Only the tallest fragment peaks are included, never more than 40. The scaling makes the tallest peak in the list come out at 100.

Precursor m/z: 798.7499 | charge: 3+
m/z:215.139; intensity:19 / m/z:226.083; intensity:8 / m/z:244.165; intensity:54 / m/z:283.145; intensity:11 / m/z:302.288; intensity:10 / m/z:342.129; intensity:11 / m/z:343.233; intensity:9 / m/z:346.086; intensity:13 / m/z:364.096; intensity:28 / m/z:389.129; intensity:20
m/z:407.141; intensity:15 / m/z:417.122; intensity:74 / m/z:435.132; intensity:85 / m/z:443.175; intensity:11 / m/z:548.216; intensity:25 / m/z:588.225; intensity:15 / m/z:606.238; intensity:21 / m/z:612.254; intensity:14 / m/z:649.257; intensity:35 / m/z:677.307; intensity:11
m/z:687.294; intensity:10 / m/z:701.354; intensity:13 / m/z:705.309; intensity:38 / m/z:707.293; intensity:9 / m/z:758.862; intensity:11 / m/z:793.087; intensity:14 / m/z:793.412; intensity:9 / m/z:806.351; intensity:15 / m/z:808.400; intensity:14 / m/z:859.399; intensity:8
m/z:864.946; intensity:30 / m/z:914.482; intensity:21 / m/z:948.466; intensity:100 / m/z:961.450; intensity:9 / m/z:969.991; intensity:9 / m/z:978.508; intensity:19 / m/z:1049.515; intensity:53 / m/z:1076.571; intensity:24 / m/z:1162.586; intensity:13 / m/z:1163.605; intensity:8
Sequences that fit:
1. QNPVQVLVDAVINSGPREDSTR | strong, 90%
Calculated mass: 2393.2299 Da
Mass error: -0.8 ppm
Precursor neutral mass: 2393.228 Da
Stretches of unproven order: Q1-N2, P3-V4, A10-R22
Annotation: 864.95 y16 2+, 1076.57 y20 2+, 914.48 y17 2+, 978.51 y18 2+, 793.09 parent-NH3 3+, 808.40 y15 2+, 701.35 y13 2+, 758.86 y14 2+, 969.99 y18-NH3 2+, 226.08 b2-NH3

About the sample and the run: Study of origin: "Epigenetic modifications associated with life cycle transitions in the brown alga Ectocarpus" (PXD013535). Species: Ectocarpus siliculosus. Experimental condition: strain: Ec32; material: histones from isolated nuclei; extract: acid-extracted histones, SDS-PAGE gel band, protease digest. Digestion: trypsin. Fragmentation by HCD; spectra measured on Q Exactive HF-X.